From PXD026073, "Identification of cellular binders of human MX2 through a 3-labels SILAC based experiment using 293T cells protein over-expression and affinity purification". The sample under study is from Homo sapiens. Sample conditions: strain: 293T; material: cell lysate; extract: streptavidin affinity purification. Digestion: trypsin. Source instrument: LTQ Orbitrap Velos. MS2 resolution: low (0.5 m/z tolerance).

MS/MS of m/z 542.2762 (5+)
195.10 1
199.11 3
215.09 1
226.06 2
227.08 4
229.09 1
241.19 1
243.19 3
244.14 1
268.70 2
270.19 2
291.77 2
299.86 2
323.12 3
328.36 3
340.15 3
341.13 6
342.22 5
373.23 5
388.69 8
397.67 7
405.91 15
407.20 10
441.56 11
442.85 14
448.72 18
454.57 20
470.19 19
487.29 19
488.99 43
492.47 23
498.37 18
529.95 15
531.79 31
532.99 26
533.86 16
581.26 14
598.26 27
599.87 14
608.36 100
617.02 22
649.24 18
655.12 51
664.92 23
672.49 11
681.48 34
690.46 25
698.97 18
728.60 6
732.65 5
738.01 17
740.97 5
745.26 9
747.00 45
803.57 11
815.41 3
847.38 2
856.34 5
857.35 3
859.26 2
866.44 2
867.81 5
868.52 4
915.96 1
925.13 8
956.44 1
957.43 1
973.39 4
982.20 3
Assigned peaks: y3+ +GHK at 341.13 | y4+ +E at 470.19 | y5+ +Q at 598.26 | y5++ at 299.86 | y6+ +F at 745.26 | y6++ at 373.23 | y8+ +NN at 973.39 | y8++ at 487.29 | y10++ +IE at 608.36 | y10+++ at 405.91 | y11++ +I at 664.92 | b2+ +LR at 270.19 | b3+ +H at 407.20 | b4++ +E at 268.70 | b10++ at 690.46 | b11+++ +I at 498.37 | b12++ +I at 803.57 | b14++ +EN at 925.13 | b15++ +N at 982.20 | b15+++ at 655.12 | y3-H2O+ at 323.12 | y5-NH3+ at 581.26 | b10-H2O++ at 681.48 | b11-H2O++ at 738.01 | b11++ or b17+++ at 747.00
Sequence: LRHEFH[Carbamidomethyl]KWSTIIENNFQEGHK
Estimated confidence: 50%
Lower-ranked matches: LRHEFHK[Carbamidomethyl]WSTIIENNFQEGHK, probability 15%; none of these, probability 35%
Neutral mass: 2706.345 Da